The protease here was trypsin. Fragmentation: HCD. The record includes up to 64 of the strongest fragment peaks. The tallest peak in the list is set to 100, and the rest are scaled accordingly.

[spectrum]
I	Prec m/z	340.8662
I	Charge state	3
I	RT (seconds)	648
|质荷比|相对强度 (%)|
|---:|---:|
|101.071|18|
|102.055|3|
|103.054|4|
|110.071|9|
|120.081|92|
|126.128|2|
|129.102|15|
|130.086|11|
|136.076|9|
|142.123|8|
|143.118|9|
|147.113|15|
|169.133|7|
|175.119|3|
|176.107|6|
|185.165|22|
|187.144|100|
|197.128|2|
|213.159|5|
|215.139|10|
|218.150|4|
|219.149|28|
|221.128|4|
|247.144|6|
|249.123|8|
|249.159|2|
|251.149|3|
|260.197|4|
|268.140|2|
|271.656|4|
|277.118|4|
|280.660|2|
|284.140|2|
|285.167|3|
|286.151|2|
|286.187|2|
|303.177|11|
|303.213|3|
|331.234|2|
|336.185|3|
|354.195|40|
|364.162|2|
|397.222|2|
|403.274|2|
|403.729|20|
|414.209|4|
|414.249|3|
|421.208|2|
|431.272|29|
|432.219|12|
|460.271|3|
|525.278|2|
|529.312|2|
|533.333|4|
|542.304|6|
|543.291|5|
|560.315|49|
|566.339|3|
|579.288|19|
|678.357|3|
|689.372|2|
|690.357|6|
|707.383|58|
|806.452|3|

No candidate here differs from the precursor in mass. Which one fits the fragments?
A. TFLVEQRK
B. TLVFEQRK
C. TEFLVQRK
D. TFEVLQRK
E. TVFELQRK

Choice B, TLVFEQRK.

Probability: 99%
Annotation: 101.07: immonium Q | 102.06: immonium E | 120.08: immonium F | 129.10: y1-H2O | 130.09: y1-NH3 | 147.11: y1 | 185.17: internal-LV-CO | 187.14: a2 | 197.13: b2-H2O | 213.16: internal-LV | 215.14: b2 | 219.15: internal-VF-CO | 247.14: internal-VF | 249.12: internal-FE-CO | 271.66: y4-H2O++ | 277.12: internal-FE | 280.66: y4++ | 285.17: internal-QR | 286.19: y2-NH3 | 303.21: y2 | 354.20: y5++ | 403.73: y6++ | 414.21: internal-EQR | 414.25: y3-NH3 | 431.27: y3 | 460.27: y7++ | 542.30: y4-H2O | 543.29: y4-NH3 | 560.32: y4 | 689.37: y5-H2O | 690.36: y5-NH3 | 707.38: y5 | 806.45: y6